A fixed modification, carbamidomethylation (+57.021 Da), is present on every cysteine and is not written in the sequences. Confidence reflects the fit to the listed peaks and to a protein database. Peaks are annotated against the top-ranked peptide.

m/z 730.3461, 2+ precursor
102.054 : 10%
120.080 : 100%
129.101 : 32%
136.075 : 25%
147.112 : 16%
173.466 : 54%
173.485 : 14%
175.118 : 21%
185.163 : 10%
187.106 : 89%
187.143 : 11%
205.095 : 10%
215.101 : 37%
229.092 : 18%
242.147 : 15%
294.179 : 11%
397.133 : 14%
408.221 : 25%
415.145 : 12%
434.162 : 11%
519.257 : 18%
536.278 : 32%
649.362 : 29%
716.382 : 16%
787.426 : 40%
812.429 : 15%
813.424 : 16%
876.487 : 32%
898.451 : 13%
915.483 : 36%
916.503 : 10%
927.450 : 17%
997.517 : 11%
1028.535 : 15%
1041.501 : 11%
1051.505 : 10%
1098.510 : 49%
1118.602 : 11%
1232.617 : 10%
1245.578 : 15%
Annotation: 147.112: y1, 294.179: y2, 408.221: y3, 536.278: y4, 649.362: y5, 812.429: y6, 927.450: y7, 1041.501: y8, 1098.510: y9, 1245.578: y10, 215.101: b2, 129.101: y1-H2O, 519.257: y4-NH3, 187.106: a2, 205.095: internal FG, 242.147: internal IQ, 434.162: internal FGND, 120.080: imm(F), 136.075: imm(Y)
Assignment: DVFGNDYIQNFK (99%)
Calculated monoisotopic mass: 1458.6779 Da | Intensity explained: 59% | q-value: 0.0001 | Protein's organism: Labeo rohita | Precursor neutral mass: 1458.678 Da | Residues the ladder does not order: D1-V2

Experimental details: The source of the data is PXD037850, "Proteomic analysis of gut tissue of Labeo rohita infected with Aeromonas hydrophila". Material from Labeo rohita was analysed. The sample: material: intestine tissue; treatment: vehicle (PBS injection); time: 48 hours post infection. Proteolysis was carried out with trypsin. Acquired on Orbitrap Fusion with HCD.